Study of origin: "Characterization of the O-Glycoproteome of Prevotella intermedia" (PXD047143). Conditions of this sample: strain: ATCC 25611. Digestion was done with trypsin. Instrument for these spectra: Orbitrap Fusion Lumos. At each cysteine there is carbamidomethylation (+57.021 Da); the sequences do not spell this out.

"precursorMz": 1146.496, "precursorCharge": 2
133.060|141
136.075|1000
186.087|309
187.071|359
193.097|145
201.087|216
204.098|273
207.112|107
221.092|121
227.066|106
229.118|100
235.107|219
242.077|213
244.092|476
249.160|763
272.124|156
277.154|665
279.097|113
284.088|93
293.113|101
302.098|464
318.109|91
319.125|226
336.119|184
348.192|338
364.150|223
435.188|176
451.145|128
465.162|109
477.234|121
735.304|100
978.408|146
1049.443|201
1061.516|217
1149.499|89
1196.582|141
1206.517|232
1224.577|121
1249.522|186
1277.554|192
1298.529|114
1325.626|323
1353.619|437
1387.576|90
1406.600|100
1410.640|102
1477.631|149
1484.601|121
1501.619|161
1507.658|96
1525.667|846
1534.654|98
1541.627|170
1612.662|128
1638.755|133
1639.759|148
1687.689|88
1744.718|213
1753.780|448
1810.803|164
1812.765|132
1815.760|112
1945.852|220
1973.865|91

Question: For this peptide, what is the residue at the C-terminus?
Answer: That is glycine (G).

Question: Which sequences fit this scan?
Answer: IYAEAGWNRYEGDLDGYDQG (0.99)

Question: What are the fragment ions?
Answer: 136.075 [Y immonium] | 186.087 [y2-H2O] | 187.071 [y2-NH3] | 193.097 [int(GY-CO)] | 201.087 [int(AE)] | 204.098 [y2] | 207.112 [int(YA-CO)] | 221.092 [int(GY)] | 229.118 [int(DL)] | 235.107 [int(YA)] | 244.092 [int(DQ)] | 249.160 [a2] | 272.124 [int(AEA)] | 277.154 [b2] | 279.097 [int(YD)] | 293.113 [int(YE)] | 302.098 [y3-NH3] | 319.125 [y3] | 336.119 [int(DGY)] | 348.192 [b3] | 364.150 [int(YAE)] | 435.188 [int(YAEA)] | 451.145 [int(DGYD)] | 465.162 [y4-NH3] | 477.234 [b4] | 1061.516 [b9] | 1196.582 [a10] | 1224.577 [b10] | 1325.626 [a11] | 1353.619 [b11] | 1387.576 [y12] | 1410.640 [b12] | 1484.601 [y13-NH3] | 1501.619 [y13] | 1507.658 [b13-H2O] | 1525.667 [b13] | 1638.755 [b14] | 1639.759 [b14 isotope] | 1687.689 [y14] | 1744.718 [y15] | 1753.780 [b15] | 1810.803 [b16] | 1815.760 [y16] | 1973.865 [b17]